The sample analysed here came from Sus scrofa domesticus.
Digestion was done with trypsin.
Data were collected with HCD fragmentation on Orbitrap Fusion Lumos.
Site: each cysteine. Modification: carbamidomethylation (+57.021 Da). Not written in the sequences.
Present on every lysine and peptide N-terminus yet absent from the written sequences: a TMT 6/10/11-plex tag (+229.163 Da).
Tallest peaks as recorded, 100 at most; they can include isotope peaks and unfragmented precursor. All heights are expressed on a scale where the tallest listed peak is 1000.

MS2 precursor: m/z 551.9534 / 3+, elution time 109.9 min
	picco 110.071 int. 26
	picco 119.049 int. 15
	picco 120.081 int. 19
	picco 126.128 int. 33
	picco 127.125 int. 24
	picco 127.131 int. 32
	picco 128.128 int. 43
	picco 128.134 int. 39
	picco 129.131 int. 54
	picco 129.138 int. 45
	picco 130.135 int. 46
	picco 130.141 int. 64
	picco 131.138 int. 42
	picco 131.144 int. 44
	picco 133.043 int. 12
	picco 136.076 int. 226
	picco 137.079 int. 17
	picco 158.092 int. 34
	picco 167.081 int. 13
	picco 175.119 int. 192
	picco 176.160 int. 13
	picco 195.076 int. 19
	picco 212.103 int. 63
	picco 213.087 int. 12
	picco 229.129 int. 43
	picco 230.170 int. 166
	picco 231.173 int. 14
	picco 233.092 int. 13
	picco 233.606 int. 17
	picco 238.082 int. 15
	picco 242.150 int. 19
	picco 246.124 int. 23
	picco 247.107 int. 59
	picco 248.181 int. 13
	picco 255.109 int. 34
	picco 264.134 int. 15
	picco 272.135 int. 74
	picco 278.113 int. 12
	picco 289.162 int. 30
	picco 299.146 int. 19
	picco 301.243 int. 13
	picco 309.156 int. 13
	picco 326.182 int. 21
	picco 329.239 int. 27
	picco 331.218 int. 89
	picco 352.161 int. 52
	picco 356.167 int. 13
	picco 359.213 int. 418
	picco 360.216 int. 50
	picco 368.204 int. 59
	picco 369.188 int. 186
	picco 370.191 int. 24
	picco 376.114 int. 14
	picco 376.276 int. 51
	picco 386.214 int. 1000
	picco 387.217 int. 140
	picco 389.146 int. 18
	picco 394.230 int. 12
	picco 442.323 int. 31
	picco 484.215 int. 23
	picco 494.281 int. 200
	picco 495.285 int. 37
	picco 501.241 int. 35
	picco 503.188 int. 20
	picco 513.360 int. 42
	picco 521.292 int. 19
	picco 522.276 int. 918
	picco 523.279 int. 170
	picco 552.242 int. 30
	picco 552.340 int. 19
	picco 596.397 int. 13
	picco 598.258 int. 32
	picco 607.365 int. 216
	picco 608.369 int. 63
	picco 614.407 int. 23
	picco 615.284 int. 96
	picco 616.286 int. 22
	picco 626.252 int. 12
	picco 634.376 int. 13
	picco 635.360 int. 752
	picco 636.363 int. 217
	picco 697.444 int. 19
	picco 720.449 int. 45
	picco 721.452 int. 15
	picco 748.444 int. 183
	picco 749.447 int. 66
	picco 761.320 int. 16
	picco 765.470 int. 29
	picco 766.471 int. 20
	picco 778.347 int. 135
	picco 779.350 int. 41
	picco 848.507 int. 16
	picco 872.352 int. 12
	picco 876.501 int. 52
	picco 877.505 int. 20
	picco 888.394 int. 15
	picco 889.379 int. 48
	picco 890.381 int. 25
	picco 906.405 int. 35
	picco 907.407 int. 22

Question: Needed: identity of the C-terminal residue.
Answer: Arginine [R].

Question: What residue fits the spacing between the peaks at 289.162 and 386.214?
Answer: With a residue mass of 97.053, proline (P) matches the gap of 97.052.

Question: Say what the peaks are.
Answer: 386.214 y(3), 522.276 b(2), 635.360 b(3), 359.213 b(1), 136.076 Imm-Y, 636.363 b(3) M+1, 607.365 a(3), 494.281 a(2), 175.119 y(1), 369.188 y(3)-NH3, 748.444 b(4), 523.279 b(2) M+1, 230.170 tag ion, 387.217 y(3) M+1, 778.347 y(6), 615.284 y(5), 331.218 a(1), 272.135 y(2)-NH3, 749.447 b(4) M+1, 130.141 reporter ion, 212.103 internal PN, 608.369 a(3) M+1, 368.204 y(3)-H2O, 129.131 reporter ion, 876.501 b(5), 360.216 b(1) M+1, 889.379 y(7)-NH3, 130.135 reporter ion, 720.449 a(4), 129.138 reporter ion, 131.144 reporter ion, 128.128 reporter ion, 131.138 reporter ion, 779.350 y(6) M+1, 128.134 reporter ion, 495.285 a(2) M+1, 906.405 y(7), 501.241 y(4), 158.092 y(1)-NH3, 126.128 reporter ion, 598.258 y(5)-NH3, 127.131 reporter ion, 289.162 y(2), 890.381 y(7)-NH3 M+1, 127.125 reporter ion, 370.191 y(3)-NH3 M+1, 484.215 y(4)-NH3, 616.286 y(5) M+1, 907.407 y(7) M+1, 877.505 b(5) M+1, 242.150 internal LQ, 137.079 Imm-Y M+1, 848.507 a(5), 761.320 y(6)-NH3, 888.394 y(7)-H2O, 721.452 a(4) M+1, 231.173 tag ion M+1, 213.087 internal DP, 278.113 internal YN

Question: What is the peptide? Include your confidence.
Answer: EYLLQYNDPNR
ID confidence: 0.99

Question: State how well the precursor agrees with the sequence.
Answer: Calculated m/z: 551.9527; error: +1.4 ppm.

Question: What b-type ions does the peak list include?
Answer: b1, b2, b3, b4 and b5.